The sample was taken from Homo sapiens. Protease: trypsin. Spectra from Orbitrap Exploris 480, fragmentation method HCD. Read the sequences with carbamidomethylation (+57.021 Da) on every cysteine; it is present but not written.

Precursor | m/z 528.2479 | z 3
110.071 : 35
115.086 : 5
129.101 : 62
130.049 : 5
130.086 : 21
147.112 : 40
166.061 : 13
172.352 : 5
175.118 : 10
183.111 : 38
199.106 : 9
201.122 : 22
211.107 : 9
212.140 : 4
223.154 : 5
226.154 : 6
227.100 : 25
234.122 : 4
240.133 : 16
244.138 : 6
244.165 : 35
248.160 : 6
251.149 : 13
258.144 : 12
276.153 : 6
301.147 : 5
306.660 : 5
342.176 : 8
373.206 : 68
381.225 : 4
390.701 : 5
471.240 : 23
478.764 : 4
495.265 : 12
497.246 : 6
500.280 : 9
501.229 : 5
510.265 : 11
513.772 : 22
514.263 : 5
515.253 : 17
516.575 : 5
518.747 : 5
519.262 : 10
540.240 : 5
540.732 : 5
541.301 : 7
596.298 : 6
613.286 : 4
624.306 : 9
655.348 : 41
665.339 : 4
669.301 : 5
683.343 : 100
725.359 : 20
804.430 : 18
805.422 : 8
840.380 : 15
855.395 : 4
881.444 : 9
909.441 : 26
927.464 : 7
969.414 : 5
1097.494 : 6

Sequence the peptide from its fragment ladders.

A neutral mass of 1581.722 Da follows from the precursor at m/z 528.2479 with charge 3+.

In the y series, reading runs from the C-terminus and begins at water plus a proton (19.018):
y1 147.112: +128.094 = K
y2 244.165: +97.053 = P
y3 381.225: +137.060 = H
y4 495.265: +114.040 = N
y5 624.306: +129.041 = E
y6 725.359: +101.053 = T
y7 840.380: +115.021 = D
y8 969.414: +129.034 = E
How far from the last y ion to MH+? 613.32 = a gap of unknown composition

From these steps alone: [613.32 Da]EDTENHPK.

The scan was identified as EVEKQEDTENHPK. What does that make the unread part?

EVEKQ weighs 613.307, for the gap of 613.32.
The peptide's calculated mass is 1581.727 Da.

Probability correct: 0.99
Explained peaks: [(129.101, "y1-H2O"), (147.112, "y1"), (244.165, "y2"), (110.071, "imm H"), (201.122, "a2"), (130.086, "y1-NH3"), (725.359, "y6"), (840.380, "y7"), (495.265, "y4"), (211.107, "b2-H2O"), (624.306, "y5"), (226.154, "y2-H2O"), (1097.494, "y9"), (596.298, "b5-H2O"), (540.240, "y9-H2O 2+"), (969.414, "y8"), (501.229, "internal-KQED"), (669.301, "y11-NH3 2+"), (540.732, "y9-NH3 2+"), (381.225, "y3"), (613.286, "y10 2+")]
Further peaks fit a co-eluting peptide: SRSPSPAPEK/2 at m/z 528.27, with b2 244.138, y2 276.153, y3 373.206, b5 515.253, b7 683.343, b9 909.441